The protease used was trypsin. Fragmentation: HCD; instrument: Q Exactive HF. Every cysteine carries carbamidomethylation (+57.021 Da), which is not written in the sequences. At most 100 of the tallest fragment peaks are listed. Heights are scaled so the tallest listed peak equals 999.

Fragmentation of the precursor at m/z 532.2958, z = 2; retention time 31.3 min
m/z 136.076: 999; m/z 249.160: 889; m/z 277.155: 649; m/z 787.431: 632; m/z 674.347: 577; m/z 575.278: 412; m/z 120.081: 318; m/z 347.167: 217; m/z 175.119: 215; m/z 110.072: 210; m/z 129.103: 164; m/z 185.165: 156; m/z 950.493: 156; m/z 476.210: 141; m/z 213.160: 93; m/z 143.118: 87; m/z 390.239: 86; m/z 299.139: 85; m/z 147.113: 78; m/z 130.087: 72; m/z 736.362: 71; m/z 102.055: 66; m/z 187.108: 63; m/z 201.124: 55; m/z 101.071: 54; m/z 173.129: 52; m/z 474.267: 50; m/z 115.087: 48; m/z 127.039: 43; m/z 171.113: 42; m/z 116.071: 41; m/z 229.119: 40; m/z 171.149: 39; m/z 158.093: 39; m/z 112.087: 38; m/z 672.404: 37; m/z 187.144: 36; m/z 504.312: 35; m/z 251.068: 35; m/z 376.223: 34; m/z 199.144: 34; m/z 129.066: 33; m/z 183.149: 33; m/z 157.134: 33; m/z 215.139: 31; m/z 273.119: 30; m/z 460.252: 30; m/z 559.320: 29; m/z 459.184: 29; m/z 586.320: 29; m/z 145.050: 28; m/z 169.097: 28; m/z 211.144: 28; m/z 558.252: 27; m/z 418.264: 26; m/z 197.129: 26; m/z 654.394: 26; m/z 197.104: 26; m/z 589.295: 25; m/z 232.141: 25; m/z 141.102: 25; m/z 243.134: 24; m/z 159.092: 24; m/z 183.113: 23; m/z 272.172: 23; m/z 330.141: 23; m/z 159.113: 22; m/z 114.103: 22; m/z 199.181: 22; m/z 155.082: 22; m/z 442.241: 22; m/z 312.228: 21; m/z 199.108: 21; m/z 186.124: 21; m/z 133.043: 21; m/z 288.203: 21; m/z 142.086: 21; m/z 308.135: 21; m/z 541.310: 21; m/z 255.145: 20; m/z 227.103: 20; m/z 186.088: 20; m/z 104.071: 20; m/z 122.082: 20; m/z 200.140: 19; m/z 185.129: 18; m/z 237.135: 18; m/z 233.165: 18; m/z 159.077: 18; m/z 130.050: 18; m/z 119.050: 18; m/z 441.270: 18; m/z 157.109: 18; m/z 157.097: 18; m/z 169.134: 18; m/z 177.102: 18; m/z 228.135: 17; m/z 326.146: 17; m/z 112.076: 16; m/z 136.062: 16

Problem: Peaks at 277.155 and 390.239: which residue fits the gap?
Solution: The peaks are 113.084 apart, matching leucine or isoleucine (L/I) with residue mass 113.084.

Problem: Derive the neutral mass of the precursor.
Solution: 1062.577 Da [(m/z − 1.00728) × 2].

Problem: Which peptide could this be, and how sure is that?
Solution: IYIVVEGRD
Estimated probability: 99%

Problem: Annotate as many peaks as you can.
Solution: 347.17 [y3]; 476.21 [y4]; 575.28 [y5]; 674.35 [y6]; 787.43 [y7]; 950.49 [y8]; 277.16 [b2]; 390.24 [b3]; 273.12 [y2-NH3]; 330.14 [y3-NH3]; 459.18 [y4-NH3]; 558.25 [y5-NH3]; 249.16 [a2]; 171.15 [internal VV-CO]; 185.17 [internal IV-CO]; 199.14 [internal VV]; 201.12 [internal VE-CO]; 213.16 [internal IV]; 229.12 [internal VE]; 312.23 [internal IVV]; 376.22 [internal YIV]; 441.27 [internal IVVE]; 442.24 [internal VEGR]; 102.06 [imm(E)]; 112.09 [imm(R-NH3)]; 136.08 [imm(Y)]

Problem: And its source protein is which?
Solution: Cupin type-1 domain-containing protein (CFC21_073917, A0A9R1KVR1, Triticum aestivum), residues 323 to 331 (other genes whose proteins hold it: 1).